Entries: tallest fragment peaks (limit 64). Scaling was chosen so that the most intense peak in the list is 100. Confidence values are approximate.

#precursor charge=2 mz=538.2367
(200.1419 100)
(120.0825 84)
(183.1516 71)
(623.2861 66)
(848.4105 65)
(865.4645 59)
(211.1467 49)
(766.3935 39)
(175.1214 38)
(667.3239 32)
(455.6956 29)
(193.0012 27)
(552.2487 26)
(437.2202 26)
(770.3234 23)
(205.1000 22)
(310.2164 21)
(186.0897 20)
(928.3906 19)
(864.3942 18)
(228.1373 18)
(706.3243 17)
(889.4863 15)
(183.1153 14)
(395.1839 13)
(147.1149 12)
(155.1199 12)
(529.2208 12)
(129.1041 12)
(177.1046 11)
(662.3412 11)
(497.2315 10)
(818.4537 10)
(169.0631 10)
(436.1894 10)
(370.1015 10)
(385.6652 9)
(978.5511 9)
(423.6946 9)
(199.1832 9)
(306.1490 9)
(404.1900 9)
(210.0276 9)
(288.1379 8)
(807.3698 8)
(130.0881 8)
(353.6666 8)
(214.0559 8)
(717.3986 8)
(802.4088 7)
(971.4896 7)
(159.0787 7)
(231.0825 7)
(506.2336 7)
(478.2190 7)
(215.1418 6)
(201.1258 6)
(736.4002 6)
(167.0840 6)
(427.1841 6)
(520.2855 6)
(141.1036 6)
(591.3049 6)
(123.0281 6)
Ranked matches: {"FGTM[Oxidation]ADFDR": "near certain"}
Mods: oxidation on M4
Chemical formula: C46H66N12O16S
Bond coverage: 7 of 8
Protein match: Alpha-glucosidase (KII88_07555, A0AB35G0W7)
Residues: 77-85
Observed mass: 1074.459 Da
Peak annotations: 175.1214 = y1 +R | 437.2202 = y3 +FD | 552.2487 = y4 +D | 623.2861 = y5 +A | 770.3234 = y6 +M[Oxidation] | 385.6652 = y6 2+ | 436.1894 = y7 2+ +T | 928.3906 = y8 +G | 205.1000 = b2 +FG | 306.1490 = b3 +T | 706.3243 = y6-CH4SO | 353.6666 = y6-CH4SO 2+ | 807.3698 = y7-CH4SO | 404.1900 = y7-CH4SO 2+ | 427.1841 = y7-H2O 2+ | 864.3942 = y8-CH4SO | 455.6956 = y8-H2O 2+ | 288.1379 = b3-H2O | 177.1046 = a2 | 506.2336 = prec-CH4SO 2+ | 120.0825 = imm(F)

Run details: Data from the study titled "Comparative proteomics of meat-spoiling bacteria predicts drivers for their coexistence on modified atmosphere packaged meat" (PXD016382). Sample details: material: bacterial cells; medium: meat simulation medium; time: exponential growth phase. The protease here was trypsin. Spectra were recorded on Q Exactive HF-X using HCD fragmentation.